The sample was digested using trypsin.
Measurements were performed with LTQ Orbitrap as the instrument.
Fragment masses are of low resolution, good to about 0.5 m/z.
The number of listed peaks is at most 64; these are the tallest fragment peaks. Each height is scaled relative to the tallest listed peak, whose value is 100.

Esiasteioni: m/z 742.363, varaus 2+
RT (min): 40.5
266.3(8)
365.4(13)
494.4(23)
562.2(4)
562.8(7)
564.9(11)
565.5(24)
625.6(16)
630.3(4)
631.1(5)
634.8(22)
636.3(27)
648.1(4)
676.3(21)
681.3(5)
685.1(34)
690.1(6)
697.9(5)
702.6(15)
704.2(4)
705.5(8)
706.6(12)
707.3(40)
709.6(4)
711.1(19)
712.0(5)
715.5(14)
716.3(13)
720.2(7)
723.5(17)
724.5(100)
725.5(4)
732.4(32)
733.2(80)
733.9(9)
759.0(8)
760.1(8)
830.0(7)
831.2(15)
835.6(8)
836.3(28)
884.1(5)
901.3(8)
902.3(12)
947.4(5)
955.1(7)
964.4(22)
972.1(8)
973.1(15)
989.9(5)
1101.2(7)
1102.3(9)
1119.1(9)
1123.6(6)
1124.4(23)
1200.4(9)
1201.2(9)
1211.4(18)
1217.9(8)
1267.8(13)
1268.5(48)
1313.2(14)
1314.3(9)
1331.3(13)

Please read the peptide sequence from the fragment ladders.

The precursor's neutral mass is 1482.711 Da, given m/z 742.363 and charge 2+.

y series, C-terminal residue first, counted from water plus a proton (19.018):
y 494.4: +475.4 = a gap, left open
y 636.3: +141.9 = perhaps A + A
y 707.3: +71.0 = A
y 836.3: +129.0 = E
y 964.4: +128.1 = K/Q
y 1124.4: +160.0 = C(+57.02)
y 1211.4: +87.0 = S
y 1268.5: +57.1 = G
MH+ exceeds the last y ion by 215.2, corresponding to a mass that would fit K/Q + S, or N + T

b series, N-terminal residue first, counted from a proton (1.007):
b 648.1: +647.1 = a gap, left open
b 1331.3: +683.2 = a gap, left open
Difference between MH+ less water and the last b ion: 134.4 = a gap, left open

From b 1331.3, y 494.4 and the neutral mass: 341.0 = a gap, left open

From these steps alone: <gap 215.2>GSC(+57.02)(K/Q)EA<gap 141.9><gap 341.0><gap 134.4>.

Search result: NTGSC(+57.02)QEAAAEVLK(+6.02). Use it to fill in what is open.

215.2: NT, 215.091 by calculation
141.9: AA, 142.074 by calculation
341.0: EVL, 341.195 by calculation
134.4: K(+6.02), 134.115 by calculation
Its calculated mass is 1482.708 Da, and the precursor gives 1482.711.

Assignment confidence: confident, 99%
Fragment matches: {"494.4": "y4", "636.3": "y6", "707.3": "y7", "836.3": "y8", "964.4": "y9", "1124.4": "y10", "562.8": "y10++", "1211.4": "y11", "1268.5": "y12", "634.8": "y12++", "685.1": "y13++", "648.1": "b6", "1331.3": "b13", "947.4": "y9-NH3", "676.3": "y13-H2O++", "631.1": "b6-NH3", "830.0": "b8-H2O", "831.2": "b8-NH3", "901.3": "b9-H2O", "902.3": "b9-NH3", "973.1": "b10-NH3", "1101.2": "b11-H2O", "1102.3": "b11-NH3", "1200.4": "b12-H2O", "733.2": "precursor-H2O++", "1201.2": "b12-H2O isotope"}